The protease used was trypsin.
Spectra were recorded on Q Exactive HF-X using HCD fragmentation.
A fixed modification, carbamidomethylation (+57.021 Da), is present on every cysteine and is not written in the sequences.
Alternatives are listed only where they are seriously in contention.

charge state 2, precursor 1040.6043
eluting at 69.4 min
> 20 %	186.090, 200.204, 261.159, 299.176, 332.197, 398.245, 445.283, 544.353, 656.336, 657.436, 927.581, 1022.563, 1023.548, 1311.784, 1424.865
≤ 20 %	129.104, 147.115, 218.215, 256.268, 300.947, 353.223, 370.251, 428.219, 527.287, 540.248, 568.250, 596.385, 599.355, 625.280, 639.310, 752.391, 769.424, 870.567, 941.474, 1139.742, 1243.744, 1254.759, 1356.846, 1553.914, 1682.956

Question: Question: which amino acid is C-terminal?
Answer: Lysine, symbol K.

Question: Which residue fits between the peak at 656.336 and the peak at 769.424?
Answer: The interval measures 113.088 and matches leucine or isoleucine (L/I), residue mass 113.084.

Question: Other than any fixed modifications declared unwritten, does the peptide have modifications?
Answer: None to report.

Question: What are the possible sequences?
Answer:
  ANLVEELGDVLGNVIVIANK - 99%

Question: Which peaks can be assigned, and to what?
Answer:
  129.104 y(1)-H2O
  147.115 y(1)
  186.090 b(2)
  261.159 y(2)
  299.176 b(3)
  332.197 y(3)
  370.251 a(4)
  398.245 b(4)
  445.283 y(4)
  527.287 b(5)
  544.353 y(5)
  639.310 b(6)-NH3
  656.336 b(6)
  657.436 y(6)
  752.391 b(7)-NH3
  769.424 b(7)
  927.581 y(9)
  941.474 b(9)
  1139.742 y(11)
  1254.759 y(12)
  1311.784 y(13)
  1424.865 y(14)
  1553.914 y(15)
  1682.956 y(16)

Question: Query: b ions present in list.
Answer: b2, b3, b4, b5, b6, b7 and b9.

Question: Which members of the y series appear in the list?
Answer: y1, y2, y3, y4, y5, y6, y9, y11, y12, y13, y14, y15 and y16.